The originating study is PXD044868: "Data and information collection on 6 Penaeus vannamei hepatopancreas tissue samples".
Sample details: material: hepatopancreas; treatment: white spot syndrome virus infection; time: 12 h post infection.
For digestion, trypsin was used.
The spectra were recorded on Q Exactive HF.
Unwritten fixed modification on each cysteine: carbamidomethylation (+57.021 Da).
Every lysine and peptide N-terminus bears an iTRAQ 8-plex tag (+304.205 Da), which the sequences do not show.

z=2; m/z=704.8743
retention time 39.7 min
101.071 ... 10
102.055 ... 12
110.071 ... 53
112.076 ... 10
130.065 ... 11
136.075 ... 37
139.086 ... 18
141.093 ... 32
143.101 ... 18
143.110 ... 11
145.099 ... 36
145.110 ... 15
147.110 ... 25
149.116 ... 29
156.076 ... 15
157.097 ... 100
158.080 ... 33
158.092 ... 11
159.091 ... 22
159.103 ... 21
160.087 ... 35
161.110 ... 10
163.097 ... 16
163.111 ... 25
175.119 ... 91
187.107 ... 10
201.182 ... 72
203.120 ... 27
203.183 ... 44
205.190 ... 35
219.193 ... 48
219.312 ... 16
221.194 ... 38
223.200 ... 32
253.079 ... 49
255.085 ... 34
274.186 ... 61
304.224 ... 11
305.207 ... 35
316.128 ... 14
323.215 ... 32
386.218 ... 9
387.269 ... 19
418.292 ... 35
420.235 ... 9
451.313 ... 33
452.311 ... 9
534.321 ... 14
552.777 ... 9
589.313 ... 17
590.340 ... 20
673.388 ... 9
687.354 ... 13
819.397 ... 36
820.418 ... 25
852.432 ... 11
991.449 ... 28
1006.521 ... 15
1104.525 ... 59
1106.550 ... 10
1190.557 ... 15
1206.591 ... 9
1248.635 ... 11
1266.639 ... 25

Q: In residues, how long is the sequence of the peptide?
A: 9 amino acid residues.

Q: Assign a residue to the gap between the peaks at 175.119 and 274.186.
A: A residue mass of 99.068, that of valine (V), matches the observed gap of 99.067.

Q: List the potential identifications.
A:
* LGDTEWEVR - 99%

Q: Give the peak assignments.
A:
102.055: E immonium
158.092: y1-NH3
159.091: W immonium
175.119: y1
274.186: y2
418.292: b1
589.313: y4
590.340: b3
673.388: b4-H2O
819.397: y6
991.449: y8
1006.521: b6